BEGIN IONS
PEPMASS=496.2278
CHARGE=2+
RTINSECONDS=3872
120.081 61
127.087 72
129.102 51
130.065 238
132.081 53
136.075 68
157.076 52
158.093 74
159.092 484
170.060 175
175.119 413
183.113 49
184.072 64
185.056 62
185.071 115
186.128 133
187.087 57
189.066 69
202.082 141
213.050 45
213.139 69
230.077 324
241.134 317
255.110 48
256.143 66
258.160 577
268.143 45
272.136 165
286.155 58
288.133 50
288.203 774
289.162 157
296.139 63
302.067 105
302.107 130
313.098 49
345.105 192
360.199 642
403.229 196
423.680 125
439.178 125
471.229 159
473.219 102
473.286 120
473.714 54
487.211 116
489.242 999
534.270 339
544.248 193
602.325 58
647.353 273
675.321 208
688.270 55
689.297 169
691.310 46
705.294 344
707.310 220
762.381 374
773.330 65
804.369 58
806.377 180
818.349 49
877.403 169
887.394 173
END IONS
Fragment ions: 175.119 -> y1+, 288.203 -> y2+, 403.229 -> y3+, 534.270 -> y4+, 647.353 -> y5+, 762.381 -> y6+, 877.403 -> y7+, 230.077 -> b2+, 345.105 -> b3+, 158.093 -> y1-NH3+, 213.050 -> b2-NH3+, 202.082 -> a2+
Best match: NDDLMDLR
Match probability: 99%
Bonds covered: 7 of 7; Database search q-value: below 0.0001; Order not shown by the fragments: none

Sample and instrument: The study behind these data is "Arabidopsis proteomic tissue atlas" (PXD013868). Organism of origin: Arabidopsis thaliana. Conditions of this sample: strain: Columbia-0; genotype: wild type. Enzyme used for proteolysis: trypsin. The instrument in this experiment was Q Exactive HF; ions were fragmented by HCD.